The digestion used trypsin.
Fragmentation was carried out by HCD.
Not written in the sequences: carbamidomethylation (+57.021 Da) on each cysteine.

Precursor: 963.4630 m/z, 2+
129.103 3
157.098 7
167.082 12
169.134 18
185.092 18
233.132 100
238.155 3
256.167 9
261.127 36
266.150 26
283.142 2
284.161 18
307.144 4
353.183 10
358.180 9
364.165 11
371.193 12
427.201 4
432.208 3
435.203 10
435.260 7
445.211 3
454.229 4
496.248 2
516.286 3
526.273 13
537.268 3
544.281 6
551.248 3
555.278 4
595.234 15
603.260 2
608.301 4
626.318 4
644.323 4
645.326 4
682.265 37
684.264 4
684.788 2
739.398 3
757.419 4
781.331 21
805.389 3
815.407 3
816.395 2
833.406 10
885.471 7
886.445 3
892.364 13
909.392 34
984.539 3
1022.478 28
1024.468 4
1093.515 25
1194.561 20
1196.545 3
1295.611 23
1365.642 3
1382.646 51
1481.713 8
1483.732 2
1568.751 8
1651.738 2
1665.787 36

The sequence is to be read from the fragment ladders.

Precursor m/z 963.4630 at 2+ works out to 1924.911 Da neutral mass.

Here is the y series, read from the C-terminus and starting from water plus a proton (19.018):
y2 307.144: +288.126 = a gap that fits C(+57.02) + K (order open)
y3 364.165: +57.021 = G
y4 435.203: +71.038 = A
y5 595.234: +160.031 = C(+57.02)
y6 682.265: +87.031 = S
y7 781.331: +99.066 = V
y8 909.392: +128.061 = Q
y9 1022.478: +113.086 = L/I
y10 1093.515: +71.037 = A
y11 1194.561: +101.046 = T
y12 1295.611: +101.050 = T
y13 1382.646: +87.035 = S
y14 1481.713: +99.067 = V
y15 1568.751: +87.038 = S
y16 1665.787: +97.036 = P
Whole peptide (MH+) minus the last y ion: 260.13 = a gap that fits L/I + M(+15.99), or P + Y (order open)

b ladder, read from the N-terminal end, beginning with a proton (1.007):
b2 261.127: +260.120 = a gap that fits L/I + M(+15.99), or P + Y (order open)
b3 358.180: +97.053 = P
b4 445.211: +87.031 = S
b5 544.281: +99.070 = V
b ion 833.406: +289.125 = a gap, not read here

What the steps support is {260.120}PSVSTTALQVSCAG{288.126}; they leave the rest open. L = Leu or Ile.

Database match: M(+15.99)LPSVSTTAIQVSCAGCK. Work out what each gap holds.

The gap of 260.120 is M(+15.99)L, calculated 260.119.
The gap of 288.126 is C(+57.02)K, calculated 288.126.
Its calculated mass is 1924.906 Da, and the precursor gives 1924.911.

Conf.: 99%
Identified fragments:
129.103 y1-H2O
157.098 internal PS-CO
167.082 internal PS-H2O
185.092 internal PS
233.132 a2
261.127 b2
266.150 internal PSV-H2O
284.161 internal PSV
307.144 y2
358.180 b3
364.165 y3
371.193 internal PSVS
427.201 b4-H2O
435.203 y4
445.211 b4
516.286 a5
526.273 b5-H2O
544.281 b5
595.234 y5
682.265 y6
781.331 y7
833.406 b8
892.364 y8-NH3
909.392 y8
1022.478 y9
1093.515 y10
1194.561 y11
1295.611 y12
1382.646 y13
1481.713 y14
1568.751 y15
1665.787 y16